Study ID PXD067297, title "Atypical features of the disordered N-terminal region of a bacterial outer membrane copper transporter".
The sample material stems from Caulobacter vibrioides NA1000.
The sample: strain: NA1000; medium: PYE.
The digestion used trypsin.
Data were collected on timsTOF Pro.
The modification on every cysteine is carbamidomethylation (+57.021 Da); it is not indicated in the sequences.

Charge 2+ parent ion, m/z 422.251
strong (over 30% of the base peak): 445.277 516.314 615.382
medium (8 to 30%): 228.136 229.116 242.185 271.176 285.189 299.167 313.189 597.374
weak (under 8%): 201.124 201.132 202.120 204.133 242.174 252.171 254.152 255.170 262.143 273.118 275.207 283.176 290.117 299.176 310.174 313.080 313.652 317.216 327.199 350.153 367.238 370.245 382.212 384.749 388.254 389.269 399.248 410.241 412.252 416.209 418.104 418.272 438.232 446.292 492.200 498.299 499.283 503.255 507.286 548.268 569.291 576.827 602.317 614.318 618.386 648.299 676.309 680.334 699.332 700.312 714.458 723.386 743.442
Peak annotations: {"204.133": "y2 +KG", "317.216": "y3 +L", "388.254": "y4 +A", "445.277": "y5 +G", "516.314": "y6 +A", "615.382": "y7 +V", "714.458": "y8 +V", "229.116": "b2 +EV", "370.245": "y4-H2O", "499.283": "y6-NH3", "310.174": "b3-H2O", "438.232": "b5-H2O", "201.124": "a2", "242.185": "internal LK", "327.199": "internal VVAG"}
Ranked matches:
  EVVAGALKG, 0.99
Mods: none; Molecular formula: C37H66N10O12; Taxon: Caulobacter vibrioides; Precursor neutral mass: 842.487 Da; Order not fixed by the main ion series: K8-G9